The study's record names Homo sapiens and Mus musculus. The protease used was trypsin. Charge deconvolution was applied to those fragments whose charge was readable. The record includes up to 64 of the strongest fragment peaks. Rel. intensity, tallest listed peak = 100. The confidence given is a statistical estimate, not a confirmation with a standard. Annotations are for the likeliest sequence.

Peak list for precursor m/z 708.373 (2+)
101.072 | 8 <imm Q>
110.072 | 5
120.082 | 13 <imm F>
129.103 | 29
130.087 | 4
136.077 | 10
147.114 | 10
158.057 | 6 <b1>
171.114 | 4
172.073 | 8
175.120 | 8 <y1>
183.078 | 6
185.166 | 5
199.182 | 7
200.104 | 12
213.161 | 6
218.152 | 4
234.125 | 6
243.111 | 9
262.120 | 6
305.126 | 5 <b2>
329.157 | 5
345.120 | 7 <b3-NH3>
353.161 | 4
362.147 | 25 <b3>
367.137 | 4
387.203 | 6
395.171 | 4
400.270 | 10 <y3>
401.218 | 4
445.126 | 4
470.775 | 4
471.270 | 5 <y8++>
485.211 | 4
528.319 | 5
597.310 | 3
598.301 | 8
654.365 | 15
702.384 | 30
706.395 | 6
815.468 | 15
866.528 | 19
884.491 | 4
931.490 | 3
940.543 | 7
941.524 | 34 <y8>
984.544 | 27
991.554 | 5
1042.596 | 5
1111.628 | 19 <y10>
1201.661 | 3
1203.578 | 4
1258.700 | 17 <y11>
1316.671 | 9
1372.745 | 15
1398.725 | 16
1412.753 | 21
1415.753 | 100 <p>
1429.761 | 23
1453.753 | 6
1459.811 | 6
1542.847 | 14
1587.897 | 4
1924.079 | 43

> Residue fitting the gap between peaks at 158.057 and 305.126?
For a gap of 147.069, the match is phenylalanine (F), with residue mass 147.068.

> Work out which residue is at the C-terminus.
It is arginine (R).

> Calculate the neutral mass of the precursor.
1414.731 Da, from (m/z − 1.00728) × 2.

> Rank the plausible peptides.
[+43.0058]-NFGIGQDIQPKR - good

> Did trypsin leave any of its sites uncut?
The sequence shows 1: after K11.

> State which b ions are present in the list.
b1, b2 and b3.